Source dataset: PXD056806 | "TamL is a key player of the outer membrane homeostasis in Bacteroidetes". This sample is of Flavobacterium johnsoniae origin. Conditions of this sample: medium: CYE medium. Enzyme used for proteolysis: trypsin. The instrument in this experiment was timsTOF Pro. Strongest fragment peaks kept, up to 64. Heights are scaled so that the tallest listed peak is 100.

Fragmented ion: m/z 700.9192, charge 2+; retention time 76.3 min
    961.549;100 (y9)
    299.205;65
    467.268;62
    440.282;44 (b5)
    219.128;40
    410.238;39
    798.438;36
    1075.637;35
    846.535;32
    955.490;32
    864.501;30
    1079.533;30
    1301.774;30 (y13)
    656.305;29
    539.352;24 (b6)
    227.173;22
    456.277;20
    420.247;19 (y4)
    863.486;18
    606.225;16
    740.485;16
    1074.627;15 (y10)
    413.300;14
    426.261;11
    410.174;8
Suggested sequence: VGGILVTVIETTAK
Confidence: 0.90
Competing matches: none
Calculated monoisotopic mass: 1399.8286 Da; Mass error: -3.4 ppm; Share of listed intensity explained: 30%; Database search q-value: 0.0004; Observed mass: 1399.824 Da